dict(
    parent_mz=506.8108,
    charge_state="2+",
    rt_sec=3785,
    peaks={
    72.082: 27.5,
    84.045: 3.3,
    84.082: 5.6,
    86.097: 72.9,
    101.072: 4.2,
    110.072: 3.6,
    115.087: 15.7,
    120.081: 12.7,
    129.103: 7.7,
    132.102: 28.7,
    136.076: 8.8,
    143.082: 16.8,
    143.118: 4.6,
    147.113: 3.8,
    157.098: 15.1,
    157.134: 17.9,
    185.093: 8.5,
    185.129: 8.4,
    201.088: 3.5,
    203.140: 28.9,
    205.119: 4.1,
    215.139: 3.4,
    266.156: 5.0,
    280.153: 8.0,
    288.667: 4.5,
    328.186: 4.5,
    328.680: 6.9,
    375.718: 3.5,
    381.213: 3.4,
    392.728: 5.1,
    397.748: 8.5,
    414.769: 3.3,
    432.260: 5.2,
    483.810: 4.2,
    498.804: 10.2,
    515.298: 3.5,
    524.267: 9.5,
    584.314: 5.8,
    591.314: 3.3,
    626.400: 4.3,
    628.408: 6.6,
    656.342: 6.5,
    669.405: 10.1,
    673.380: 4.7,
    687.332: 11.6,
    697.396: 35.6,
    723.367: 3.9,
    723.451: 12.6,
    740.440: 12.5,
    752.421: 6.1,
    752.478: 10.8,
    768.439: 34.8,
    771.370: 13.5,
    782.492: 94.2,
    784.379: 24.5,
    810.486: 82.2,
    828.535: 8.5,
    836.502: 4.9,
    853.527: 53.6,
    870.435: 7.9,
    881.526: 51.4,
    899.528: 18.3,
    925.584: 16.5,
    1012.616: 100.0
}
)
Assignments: 132.102 y1 | 203.140 y2 | 828.535 y7 | 414.769 y7^2+ | 925.584 y8 | 185.093 b2 | 584.314 b5 | 697.396 b6 | 810.486 b7 | 881.526 b8 | 185.129 y2-H2O | 432.260 b8-H2O^2+ | 157.098 a2 | 669.405 a6 | 782.492 a7 | 853.527 a8 | 1012.616 parent | 723.451 int. PKRDLI | 84.082 K-NH3 immonium | 86.097 L/I immonium
Ranked matches: {"SPKRDLIAL": "near certain, 99%"}
Elemental formula: C45H81N13O13
Precursor mass error: -0.6 ppm
Intensity explained: 62%
Cleavages seen: 6 of 8
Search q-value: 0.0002
Protein: Anaphase-promoting complex subunit 4 (ANAPC4, Q9UJX5)
Position in protein: 29-37
Measured neutral mass: 1011.607 Da
Residues whose order the peaks leave open: K3-D5

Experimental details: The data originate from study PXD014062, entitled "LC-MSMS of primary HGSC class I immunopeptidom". Sample organism: Homo sapiens. Experimental condition: material: ovarian tumor tissue; clinical group: high-grade serous ovarian carcinoma; extract: MHC class I immunoprecipitated peptides (W6/32). Undigested sample; no protease applied. MS/MS acquired on Q Exactive HF.